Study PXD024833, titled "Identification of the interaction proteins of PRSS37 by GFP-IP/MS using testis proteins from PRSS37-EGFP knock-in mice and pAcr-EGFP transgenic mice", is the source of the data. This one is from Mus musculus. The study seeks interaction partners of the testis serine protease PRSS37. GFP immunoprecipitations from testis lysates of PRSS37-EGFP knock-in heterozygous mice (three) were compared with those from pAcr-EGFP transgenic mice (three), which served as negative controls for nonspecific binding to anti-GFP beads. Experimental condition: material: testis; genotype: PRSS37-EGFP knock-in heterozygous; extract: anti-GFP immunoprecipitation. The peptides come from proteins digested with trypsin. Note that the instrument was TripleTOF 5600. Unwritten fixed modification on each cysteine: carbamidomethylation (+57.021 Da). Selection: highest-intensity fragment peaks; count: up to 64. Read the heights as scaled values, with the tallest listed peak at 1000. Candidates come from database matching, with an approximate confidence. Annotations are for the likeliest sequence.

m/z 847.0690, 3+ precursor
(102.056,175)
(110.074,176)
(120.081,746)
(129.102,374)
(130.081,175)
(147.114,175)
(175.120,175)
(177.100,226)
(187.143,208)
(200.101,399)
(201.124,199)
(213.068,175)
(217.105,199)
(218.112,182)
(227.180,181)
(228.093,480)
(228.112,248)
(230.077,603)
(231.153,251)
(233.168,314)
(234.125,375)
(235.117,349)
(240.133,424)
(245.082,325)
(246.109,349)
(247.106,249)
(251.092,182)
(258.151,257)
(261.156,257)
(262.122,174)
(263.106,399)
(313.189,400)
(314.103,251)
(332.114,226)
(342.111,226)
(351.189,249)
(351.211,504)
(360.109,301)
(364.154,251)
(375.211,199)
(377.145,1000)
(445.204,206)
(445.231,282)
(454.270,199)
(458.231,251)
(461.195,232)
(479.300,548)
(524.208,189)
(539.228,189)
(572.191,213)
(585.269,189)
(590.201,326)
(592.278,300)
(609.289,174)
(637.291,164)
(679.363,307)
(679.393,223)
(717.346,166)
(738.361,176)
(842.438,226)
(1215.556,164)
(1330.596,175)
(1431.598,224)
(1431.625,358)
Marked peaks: 102.056 = imm E; 120.081 = imm F; 129.102 = y1-H2O; 147.114 = y1; 218.112 = a3; 246.109 = b3; 479.300 = y4; 842.438 = y7; 1215.556 = y10; 1330.596 = y11; 1431.625 = y12
Call: SGTIFDNFLITDDEEYAEKFGK
Conf.: strong, 90%
Mods: none
Calculated mass: 2538.1802 Da
Precursor mass error: +1.9 ppm
Share of listed intensity explained: 19%
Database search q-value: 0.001